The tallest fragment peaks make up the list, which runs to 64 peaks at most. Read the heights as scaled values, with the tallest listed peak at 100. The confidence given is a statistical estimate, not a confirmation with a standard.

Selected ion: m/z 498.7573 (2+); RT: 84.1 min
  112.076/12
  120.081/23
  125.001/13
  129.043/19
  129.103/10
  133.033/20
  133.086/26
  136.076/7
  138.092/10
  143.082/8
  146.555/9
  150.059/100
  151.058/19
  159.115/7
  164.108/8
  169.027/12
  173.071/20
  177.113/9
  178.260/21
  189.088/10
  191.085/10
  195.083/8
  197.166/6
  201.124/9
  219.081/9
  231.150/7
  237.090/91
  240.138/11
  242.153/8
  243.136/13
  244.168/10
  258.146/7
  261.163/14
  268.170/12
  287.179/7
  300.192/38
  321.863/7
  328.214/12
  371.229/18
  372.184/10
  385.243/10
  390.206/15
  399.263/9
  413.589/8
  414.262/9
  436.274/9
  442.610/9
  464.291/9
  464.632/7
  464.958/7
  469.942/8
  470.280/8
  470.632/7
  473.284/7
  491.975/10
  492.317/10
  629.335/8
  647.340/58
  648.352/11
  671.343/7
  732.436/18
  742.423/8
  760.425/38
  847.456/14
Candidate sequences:
- KELEFLSM [very high, 99%]
PTMs: none
Formula: C45H73N9O14S
Precursor error: +0.3 ppm
Bond coverage: 5 of 7
Order not fixed by the main ion series: K1-E2, E4-F5
Matched peaks:
  112.076/12 unassigned
  120.081/23 immonium F
  125.001/13 unassigned
  129.043/19 unassigned
  129.103/10 unassigned
  133.033/20 unassigned
  133.086/26 unassigned
  136.076/7 unassigned
  138.092/10 unassigned
  143.082/8 unassigned
  146.555/9 unassigned
  150.059/100 y1
  151.058/19 unassigned
  159.115/7 unassigned
  164.108/8 unassigned
  169.027/12 unassigned
  173.071/20 unassigned
  177.113/9 unassigned
  178.260/21 unassigned
  189.088/10 unassigned
  191.085/10 unassigned
  195.083/8 unassigned
  197.166/6 unassigned
  201.124/9 unassigned
  219.081/9 y2-H2O
  231.150/7 unassigned
  237.090/91 y2
  240.138/11 unassigned
  242.153/8 unassigned
  243.136/13 unassigned
  244.168/10 unassigned
  258.146/7 b2
  261.163/14 unassigned
  268.170/12 unassigned
  287.179/7 unassigned
  300.192/38 unassigned
  321.863/7 unassigned
  328.214/12 unassigned
  371.229/18 b3
  372.184/10 unassigned
  385.243/10 unassigned
  390.206/15 unassigned
  399.263/9 unassigned
  413.589/8 unassigned
  414.262/9 unassigned
  436.274/9 unassigned
  442.610/9 unassigned
  464.291/9 unassigned
  464.632/7 unassigned
  464.958/7 unassigned
  469.942/8 unassigned
  470.280/8 unassigned
  470.632/7 unassigned
  473.284/7 unassigned
  491.975/10 unassigned
  492.317/10 unassigned
  629.335/8 b5-H2O
  647.340/58 b5
  648.352/11 unassigned
  671.343/7 unassigned
  732.436/18 unassigned
  742.423/8 unassigned
  760.425/38 b6
  847.456/14 b7

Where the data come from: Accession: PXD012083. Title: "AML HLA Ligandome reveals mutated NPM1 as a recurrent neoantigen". Biological source: Homo sapiens. Sample details: clinical group: acute myeloid leukemia; extract: HLA-bound peptides (immunoprecipitation). Digestion enzyme: none used. Ions fragmented via HCD.